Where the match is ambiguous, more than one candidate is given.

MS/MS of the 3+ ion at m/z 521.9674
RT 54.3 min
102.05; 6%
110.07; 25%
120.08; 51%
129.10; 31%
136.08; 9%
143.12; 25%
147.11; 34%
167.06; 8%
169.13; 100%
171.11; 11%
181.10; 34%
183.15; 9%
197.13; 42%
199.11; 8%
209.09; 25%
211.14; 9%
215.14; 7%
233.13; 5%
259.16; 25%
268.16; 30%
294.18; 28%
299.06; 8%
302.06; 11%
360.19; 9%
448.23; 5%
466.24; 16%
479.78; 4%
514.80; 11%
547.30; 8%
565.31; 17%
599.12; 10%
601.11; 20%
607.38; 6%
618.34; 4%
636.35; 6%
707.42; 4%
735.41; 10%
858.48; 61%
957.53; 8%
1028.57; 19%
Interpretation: EPLPVAVGGHTIVFK
How sure: very likely, 90%
Mods: none
Elemental formula: C74H118N18O19
Calculated monoisotopic mass: 1562.8821 Da
Precursor error: -1.1 ppm
Matched intensity: 58%
Bonds covered: 6 of 14
Observed mass: 1562.880 Da
Order not shown by the fragments: E1-V5, A6-V7, G8-H10, T11-I12
Peak identities: 858.48 [y8], 120.08 [immonium F], 197.13 [y3++], 147.11 [y1], 129.10 [y1-H2O], 268.16 [internal PVA], 294.18 [y2], 143.12 [internal VA-CO], 110.07 [immonium H], 209.09 [b2-H2O], 1028.57 [y10], 514.80 [y10++], 171.11 [internal VA], 183.15 [internal PL-CO], 211.14 [internal PL], 199.11 [a2], 215.14 [internal TI], 607.38 [y5], 102.05 [a1]

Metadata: Sample details: material: cell pellet. Protein digestion was performed with trypsin. Note that the instrument was Q Exactive.